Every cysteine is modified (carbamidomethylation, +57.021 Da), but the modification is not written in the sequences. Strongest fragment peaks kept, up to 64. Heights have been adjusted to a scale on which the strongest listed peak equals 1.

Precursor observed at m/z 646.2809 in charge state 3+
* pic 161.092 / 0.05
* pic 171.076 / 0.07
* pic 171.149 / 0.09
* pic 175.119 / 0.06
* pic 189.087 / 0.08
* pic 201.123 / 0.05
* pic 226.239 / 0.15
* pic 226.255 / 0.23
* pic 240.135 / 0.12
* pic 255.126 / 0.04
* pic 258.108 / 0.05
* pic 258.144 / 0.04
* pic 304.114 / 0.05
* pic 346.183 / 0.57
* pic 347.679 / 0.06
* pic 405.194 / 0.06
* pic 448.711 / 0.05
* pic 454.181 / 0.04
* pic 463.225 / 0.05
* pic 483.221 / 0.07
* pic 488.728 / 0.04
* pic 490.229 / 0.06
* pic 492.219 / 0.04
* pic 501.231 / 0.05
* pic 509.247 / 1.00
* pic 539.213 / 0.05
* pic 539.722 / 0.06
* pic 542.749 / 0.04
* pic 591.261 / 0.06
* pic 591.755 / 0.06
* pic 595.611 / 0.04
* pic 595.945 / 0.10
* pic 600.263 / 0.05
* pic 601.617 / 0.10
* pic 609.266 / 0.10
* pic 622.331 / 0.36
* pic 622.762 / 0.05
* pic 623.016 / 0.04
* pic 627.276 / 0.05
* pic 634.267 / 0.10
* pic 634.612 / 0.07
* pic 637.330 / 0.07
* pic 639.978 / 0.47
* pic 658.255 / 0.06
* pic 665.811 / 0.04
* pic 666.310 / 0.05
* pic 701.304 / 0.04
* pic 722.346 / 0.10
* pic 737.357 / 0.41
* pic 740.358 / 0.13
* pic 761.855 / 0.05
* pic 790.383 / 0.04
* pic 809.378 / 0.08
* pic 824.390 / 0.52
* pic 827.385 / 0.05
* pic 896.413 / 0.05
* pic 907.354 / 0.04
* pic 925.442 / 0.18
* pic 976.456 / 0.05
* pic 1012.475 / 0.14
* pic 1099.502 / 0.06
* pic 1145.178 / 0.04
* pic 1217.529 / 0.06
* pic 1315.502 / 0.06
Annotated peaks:
- 161.092: internal-ST-CO
- 171.076: internal-ST-H2O
- 175.119: y1+
- 189.087: internal-ST
- 201.123: internal-IS
- 240.135: b2-H2O+
- 255.126: y4++
- 258.144: b2+
- 304.114: internal-TSD
- 346.183: y3+
- 454.181: b8-H2O++
- 463.225: y8++
- 483.221: b4-H2O+
- 492.219: y4-NH3+
- 501.231: b4+
- 509.247: y4+
- 609.266: b12-H3PO4++
- 622.331: y5+
- 627.276: b6-H3PO4+
- 658.255: b12++
- 665.811: b13-H3PO4++
- 666.310: b13-H3PO4++ iso1
- 737.357: y6+
- 740.358: b7-H3PO4+
- 824.390: y7+
- 827.385: b8-H3PO4+
- 907.354: b8-H2O+
- 925.442: y8+
- 1012.475: y9+
- 1099.502: y10+
- 1217.529: b12-H3PO4+
- 1315.502: b12+
Best hit: EKDQGS[+79.9663]ISSTSDLYGNR 95%
Modified residues: phosphorylation on S6 | Chemical formula: C75H122N23O35P | Theoretical neutral mass: 1935.8211 Da | Precursor mass error: -0.1 ppm | Share of listed intensity explained: 64% | Bond coverage: 11 of 16 | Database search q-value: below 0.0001 | Order taken from the database: E1-K2, D3-Q4, G5-I7, G15-N16

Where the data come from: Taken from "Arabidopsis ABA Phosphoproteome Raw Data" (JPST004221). The analysed material came from Arabidopsis thaliana. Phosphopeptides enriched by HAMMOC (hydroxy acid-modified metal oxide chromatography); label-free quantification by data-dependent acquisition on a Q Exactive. The digest was prepared with trypsin. The measurements used Q Exactive as the mass spectrometer and HCD for fragmentation.